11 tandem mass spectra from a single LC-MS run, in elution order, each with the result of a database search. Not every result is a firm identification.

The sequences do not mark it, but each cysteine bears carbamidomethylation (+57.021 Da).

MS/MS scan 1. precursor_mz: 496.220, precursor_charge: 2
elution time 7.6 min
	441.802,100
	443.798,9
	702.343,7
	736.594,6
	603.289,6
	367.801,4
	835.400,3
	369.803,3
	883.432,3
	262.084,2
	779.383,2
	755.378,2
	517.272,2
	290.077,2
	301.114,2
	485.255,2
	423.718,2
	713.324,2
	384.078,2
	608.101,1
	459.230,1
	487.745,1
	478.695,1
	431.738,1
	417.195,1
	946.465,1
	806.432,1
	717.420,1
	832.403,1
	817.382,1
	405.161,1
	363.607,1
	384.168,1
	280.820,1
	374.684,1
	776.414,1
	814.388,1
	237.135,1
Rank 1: CEVNAENR
Conf.: very low
Annotated peaks:
ion	m/z
y5	603.289
y6	702.343
b2	290.077
a2	262.084

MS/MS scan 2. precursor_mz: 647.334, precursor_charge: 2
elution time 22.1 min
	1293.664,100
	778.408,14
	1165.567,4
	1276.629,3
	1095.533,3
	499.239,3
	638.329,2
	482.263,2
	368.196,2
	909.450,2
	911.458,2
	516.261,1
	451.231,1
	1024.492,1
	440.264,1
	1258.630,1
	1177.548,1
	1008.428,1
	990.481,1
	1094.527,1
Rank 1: KAANMPYITER
Conf.: high
Calculated monoisotopic mass: 1292.6547 Da
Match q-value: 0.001
Source protein: Small ribosomal subunit protein uS2 (rpsB, A5FJG9)
Position in protein: 86-96
Organism: Flavobacterium johnsoniae
Termini: one end was not made by the enzyme
Annotated peaks:
ion	m/z
y6	778.408
y7	909.450
y9	1094.527
y10	1165.567
b5	516.261
b4-NH3	368.196
b5-NH3	499.239
p-H2O^2+	638.329
p	1293.664

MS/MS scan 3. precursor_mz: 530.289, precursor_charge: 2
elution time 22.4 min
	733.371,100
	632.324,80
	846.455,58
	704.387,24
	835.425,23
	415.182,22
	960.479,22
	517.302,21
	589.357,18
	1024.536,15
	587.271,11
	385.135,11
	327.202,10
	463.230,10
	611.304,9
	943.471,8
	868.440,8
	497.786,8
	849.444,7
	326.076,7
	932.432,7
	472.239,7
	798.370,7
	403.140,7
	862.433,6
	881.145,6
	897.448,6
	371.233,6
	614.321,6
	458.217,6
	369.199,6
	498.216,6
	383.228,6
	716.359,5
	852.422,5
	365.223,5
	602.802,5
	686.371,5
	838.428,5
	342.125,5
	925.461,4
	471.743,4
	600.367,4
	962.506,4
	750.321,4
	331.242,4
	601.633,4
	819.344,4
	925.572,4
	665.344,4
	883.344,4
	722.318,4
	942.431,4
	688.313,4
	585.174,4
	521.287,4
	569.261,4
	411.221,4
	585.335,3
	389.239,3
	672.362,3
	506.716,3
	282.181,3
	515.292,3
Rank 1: VNLTN[Deamidated]GEIAK
Conf.: moderate
Annotated peaks:
ion	m/z
y5	517.302
y6	632.324
y7	733.371
y8	846.455
b3	327.202
y9-NH3	943.471
y9-H2O^2+	471.743
y9-NH3^2+	472.239
b4-NH3	411.221
p-H2O^2+	521.287
internal-N[Deamidated]GEI	415.182

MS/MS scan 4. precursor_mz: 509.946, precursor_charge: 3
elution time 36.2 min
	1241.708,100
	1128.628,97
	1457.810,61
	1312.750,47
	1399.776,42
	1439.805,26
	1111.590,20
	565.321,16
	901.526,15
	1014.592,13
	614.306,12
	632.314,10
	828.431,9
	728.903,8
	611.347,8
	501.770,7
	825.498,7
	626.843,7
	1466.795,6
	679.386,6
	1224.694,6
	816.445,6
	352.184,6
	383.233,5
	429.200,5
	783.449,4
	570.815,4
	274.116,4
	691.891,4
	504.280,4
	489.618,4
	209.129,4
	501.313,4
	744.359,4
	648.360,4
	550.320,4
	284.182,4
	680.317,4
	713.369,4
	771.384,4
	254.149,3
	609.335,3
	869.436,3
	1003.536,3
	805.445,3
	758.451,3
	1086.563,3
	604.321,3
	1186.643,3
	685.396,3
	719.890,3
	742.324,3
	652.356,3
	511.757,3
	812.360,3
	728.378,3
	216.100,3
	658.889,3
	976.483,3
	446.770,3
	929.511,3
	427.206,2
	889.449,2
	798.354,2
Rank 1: AGSALNLLRW[Oxidation]ASPR
Conf.: very low
Annotated peaks:
ion	m/z
y5	632.314
y8	1014.592
y9	1128.628
y10	1241.708
y11	1312.750
y12	1399.776
y13^2+	728.903
b3	216.100
y5-H2O	614.306
y6-NH3	771.384
y9-NH3	1111.590
y10-NH3	1224.694
y11-NH3^2+	648.360
y13-H2O^2+	719.890
b7-H2O	609.335
p-NH3^3+	504.280
internal-W[Oxidation]A	274.116

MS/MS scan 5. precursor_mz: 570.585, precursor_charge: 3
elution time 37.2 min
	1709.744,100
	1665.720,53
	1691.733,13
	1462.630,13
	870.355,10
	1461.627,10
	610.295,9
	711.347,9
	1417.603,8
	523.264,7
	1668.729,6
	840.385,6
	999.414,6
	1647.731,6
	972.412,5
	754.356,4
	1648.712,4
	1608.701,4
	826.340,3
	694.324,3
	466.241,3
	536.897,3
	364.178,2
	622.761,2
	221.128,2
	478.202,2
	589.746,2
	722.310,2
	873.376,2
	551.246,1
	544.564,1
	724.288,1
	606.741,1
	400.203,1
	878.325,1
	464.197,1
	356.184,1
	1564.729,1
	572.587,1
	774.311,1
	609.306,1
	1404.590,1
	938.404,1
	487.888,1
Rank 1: TFGINALDETSGYQR, carrying a calcium ion in place of two protons (+37.947 Da) at an undetermined site
Conf.: high
Source protein: SusC-like TonB-dependent receptor (Fjoh_0403, A5FMY7)
Position in protein: 542-556
Organism: Flavobacterium johnsoniae
Annotated peaks:
ion	m/z
y3	466.241
y4	523.264
y5	610.295
y6	711.347
y7	840.385
y12	1404.590
y13	1461.627
y14	1608.701
b8	870.355
b9	999.414
y6-NH3	694.324
y13-H2O^2+	722.310
a2	221.128
p	1709.744
y13 isotope	1462.630

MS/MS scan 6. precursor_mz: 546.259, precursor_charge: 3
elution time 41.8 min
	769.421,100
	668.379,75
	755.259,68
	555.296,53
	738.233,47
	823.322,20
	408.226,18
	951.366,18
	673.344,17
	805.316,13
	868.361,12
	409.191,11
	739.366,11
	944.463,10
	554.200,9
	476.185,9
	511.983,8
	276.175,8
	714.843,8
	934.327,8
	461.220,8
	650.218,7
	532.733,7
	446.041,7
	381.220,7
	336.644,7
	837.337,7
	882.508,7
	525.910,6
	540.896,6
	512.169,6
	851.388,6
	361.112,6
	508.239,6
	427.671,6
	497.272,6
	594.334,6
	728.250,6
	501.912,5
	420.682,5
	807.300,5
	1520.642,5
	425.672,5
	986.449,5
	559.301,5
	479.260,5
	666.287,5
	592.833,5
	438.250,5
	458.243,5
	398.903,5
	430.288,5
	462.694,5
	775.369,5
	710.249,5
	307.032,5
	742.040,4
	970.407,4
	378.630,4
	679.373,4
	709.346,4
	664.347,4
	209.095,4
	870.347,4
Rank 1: SN[Deamidated]GHDENLTLFNFK
Conf.: high
Calculated monoisotopic mass: 1635.7529 Da
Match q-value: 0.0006
Source protein: MscS Mechanosensitive ion channel (Fjoh_2049, A5FI89)
Position in protein: 287-300
Organism: Flavobacterium johnsoniae
Annotated peaks:
ion	m/z
y3	408.226
y4	555.296
y5	668.379
y6	769.421
y7	882.508
y13^2+	775.369
b5	512.169
b7	755.259
y12-NH3^2+	709.346
b7-NH3	738.233
b8-H2O^2+	425.672
b9-H2O	951.366
b9-H2O^2+	476.185
b10-H2O^2+	532.733

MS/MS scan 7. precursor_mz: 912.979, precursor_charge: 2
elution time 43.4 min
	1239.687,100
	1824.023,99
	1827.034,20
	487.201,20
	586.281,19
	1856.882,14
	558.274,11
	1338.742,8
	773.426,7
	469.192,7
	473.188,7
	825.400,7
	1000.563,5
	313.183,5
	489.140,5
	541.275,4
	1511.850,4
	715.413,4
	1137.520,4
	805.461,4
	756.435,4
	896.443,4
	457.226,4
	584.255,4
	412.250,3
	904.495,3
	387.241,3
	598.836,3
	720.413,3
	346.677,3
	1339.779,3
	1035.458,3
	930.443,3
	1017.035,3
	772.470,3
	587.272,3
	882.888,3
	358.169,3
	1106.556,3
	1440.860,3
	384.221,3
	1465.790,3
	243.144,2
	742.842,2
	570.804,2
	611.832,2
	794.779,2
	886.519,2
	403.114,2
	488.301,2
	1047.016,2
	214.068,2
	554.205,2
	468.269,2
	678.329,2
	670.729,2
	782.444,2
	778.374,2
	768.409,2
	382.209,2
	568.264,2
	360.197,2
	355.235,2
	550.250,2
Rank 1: ELN[Deamidated]EVPAANITQALQGR
Conf.: high
Calculated monoisotopic mass: 1823.9377 Da
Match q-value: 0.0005
Source protein: TonB-linked outer membrane protein, SusC/RagA family (SAMN05444388_11739, A0A1M5VFT2)
Position in protein: 136-152
Organism: Flavobacterium johnsoniae
Annotated peaks:
ion	m/z
y3	360.197
y7	773.426
y8	886.519
y9	1000.563
y12	1239.687
y13	1338.742
b4	487.201
b5	586.281
b8	825.400
y12-NH3^2+	611.832
b4-H2O	469.192
b5-H2O	568.264
a5	558.274

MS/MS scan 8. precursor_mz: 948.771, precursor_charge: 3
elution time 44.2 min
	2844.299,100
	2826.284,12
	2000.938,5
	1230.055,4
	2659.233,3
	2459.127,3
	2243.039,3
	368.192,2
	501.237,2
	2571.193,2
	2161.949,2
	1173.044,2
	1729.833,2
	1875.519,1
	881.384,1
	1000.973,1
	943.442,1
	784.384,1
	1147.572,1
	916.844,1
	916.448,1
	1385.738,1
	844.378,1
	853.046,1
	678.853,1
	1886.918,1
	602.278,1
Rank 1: GQSIDTNQN[Deamidated]GVPDELESYLDKTYEK
Conf.: low
Annotated peaks:
ion	m/z
y14	1729.833
y16^2+	943.442
y17	2000.938
y17^2+	1000.973
y19	2243.039
y21	2459.127
y21^2+	1230.055
y23	2659.233
b5	501.237
b6	602.278
b8	844.378
b4-H2O	368.192
p	2844.299

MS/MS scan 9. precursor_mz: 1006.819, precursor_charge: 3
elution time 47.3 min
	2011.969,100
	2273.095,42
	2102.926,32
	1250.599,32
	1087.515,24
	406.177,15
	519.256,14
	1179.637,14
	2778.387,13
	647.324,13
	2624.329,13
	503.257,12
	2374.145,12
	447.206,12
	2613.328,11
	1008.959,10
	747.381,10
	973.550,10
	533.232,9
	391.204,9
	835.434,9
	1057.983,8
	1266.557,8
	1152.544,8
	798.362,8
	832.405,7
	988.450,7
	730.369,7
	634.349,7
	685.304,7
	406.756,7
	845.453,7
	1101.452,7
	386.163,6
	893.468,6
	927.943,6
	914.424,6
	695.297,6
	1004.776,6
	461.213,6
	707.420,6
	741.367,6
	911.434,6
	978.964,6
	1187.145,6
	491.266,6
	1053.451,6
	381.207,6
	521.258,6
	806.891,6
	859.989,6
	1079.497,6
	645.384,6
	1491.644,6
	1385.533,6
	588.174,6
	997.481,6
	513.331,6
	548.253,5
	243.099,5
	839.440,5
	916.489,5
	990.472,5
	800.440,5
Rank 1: NQYLQVVAPVGNSAGADFYGINAGSIENK + a sodium ion in place of a proton (+21.982 Da) (site open)
Conf.: low
Annotated peaks:
ion	m/z
y8	832.405
y22^2+	1087.515
y23	2273.095
y25^2+	1250.599
y26	2613.328
b3	406.177
b4	519.256
b5	647.324
b7	845.453
b8	916.489
a4	491.266

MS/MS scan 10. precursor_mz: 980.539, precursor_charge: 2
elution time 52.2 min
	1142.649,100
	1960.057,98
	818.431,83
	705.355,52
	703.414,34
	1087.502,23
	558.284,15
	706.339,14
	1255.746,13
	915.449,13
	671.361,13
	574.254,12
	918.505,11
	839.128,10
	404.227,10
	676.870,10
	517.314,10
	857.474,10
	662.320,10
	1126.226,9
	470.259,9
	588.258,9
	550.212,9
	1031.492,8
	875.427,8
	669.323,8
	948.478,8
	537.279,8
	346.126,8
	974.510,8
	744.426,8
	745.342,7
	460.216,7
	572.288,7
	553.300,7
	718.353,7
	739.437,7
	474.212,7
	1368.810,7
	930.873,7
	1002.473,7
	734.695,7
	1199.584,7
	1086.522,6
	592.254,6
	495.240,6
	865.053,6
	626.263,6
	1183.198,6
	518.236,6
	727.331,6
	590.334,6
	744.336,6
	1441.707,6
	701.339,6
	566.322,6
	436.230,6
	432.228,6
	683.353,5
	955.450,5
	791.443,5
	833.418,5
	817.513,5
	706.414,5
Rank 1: FVSEEILPQTLSVLQTR
Conf.: high
Calculated monoisotopic mass: 1959.0677 Da
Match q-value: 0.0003
Source protein: Glycine dehydrogenase (decarboxylating) (gcvP, A5FMT0)
Position in protein: 170-186
Organism: Flavobacterium johnsoniae
Termini: one end was not made by the enzyme
Annotated peaks:
ion	m/z
y3	404.227
y4	517.314
y6	703.414
y10	1142.649
y11	1255.746
y12	1368.810
y15^2+	857.474
b5	592.254
b6	705.355
b7	818.431
b5-H2O	574.254
internal-SEE	346.126

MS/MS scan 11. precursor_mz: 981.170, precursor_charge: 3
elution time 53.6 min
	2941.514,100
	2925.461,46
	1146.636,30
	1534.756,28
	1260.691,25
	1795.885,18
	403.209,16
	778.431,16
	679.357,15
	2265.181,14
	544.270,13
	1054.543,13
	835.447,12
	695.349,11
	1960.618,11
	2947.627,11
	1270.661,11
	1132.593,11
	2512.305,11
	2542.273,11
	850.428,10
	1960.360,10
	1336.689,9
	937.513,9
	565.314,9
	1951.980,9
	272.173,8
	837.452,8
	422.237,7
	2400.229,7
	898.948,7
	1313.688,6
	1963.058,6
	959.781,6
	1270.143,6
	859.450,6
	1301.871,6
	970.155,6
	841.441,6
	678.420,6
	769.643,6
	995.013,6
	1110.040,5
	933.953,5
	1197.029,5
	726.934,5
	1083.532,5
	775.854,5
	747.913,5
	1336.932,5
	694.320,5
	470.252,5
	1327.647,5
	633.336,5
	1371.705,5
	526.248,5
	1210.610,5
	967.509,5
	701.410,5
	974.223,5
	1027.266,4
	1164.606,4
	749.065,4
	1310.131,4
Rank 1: TSQNIANKPVNGFYFNPLTGVYLMPR
Conf.: high
Calculated monoisotopic mass: 2940.4956 Da
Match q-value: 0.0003
Source protein: SusC-like TonB-dependent receptor (Fjoh_4559, A5FB67)
Position in protein: 368-393
Organism: Flavobacterium johnsoniae
Termini: one end was not made by the enzyme
Annotated peaks:
ion	m/z
y2	272.173
y3	403.209
y5	679.357
y6	778.431
y7	835.447
y10	1146.636
y11	1260.691
y14^2+	859.450
b5	544.270
b13	1371.705
b14	1534.756
b16	1795.885
b23^2+	1270.143
y10-NH3^2+	565.314
y14-H2O^2+	850.428
b18-NH3^2+	995.013
p	2941.514

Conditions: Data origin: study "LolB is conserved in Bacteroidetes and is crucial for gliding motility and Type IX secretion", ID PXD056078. Material from Flavobacterium johnsoniae was analysed. Proteolysis: trypsin. Spectrometer: timsTOF Pro.